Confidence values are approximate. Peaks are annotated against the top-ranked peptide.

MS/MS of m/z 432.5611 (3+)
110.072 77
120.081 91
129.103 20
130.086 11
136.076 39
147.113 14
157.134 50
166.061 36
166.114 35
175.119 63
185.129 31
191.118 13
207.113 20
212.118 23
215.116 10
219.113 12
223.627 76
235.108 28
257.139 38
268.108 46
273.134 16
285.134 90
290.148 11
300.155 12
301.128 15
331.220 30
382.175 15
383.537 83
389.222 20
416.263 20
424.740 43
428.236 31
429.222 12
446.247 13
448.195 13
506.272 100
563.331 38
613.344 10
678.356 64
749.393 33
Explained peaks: {"175.12": "y1 +R", "331.22": "y2 +R", "166.11": "y2++", "446.25": "y3 +N[Deamidated]", "223.63": "y3++", "389.22": "y6++ +FAL", "424.74": "y7++ +A", "506.27": "y8++ +Y", "383.54": "y9+++ +H", "285.13": "b2 +FH", "448.20": "b3 +Y", "428.24": "y3-H2O", "429.22": "y3-NH3", "215.12": "y3-NH3++", "613.34": "y5-NH3", "257.14": "a2", "157.13": "int AL-CO", "185.13": "int AL", "191.12": "int AF-CO", "207.11": "int YA-CO", "219.11": "int AF", "235.11": "int YA", "273.13": "int HY-CO", "290.15": "int AFA", "300.16": "int ALN[Deamidated]", "301.13": "int HY", "382.18": "int YAF", "110.07": "H immonium", "120.08": "F immonium", "136.08": "Y immonium"}
Candidates, best first:
#1 FHYAFALN[Deamidated]RR [99%]
PTMs: deamidation on N8
Molecular formula: C61H86N18O14
Share of listed intensity explained: 78%
Bonds covered: 7 of 9
Neutral mass: 1294.661 Da

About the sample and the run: Organism of origin: Homo sapiens. Digestion protease: trypsin. Fragmentation mode: HCD.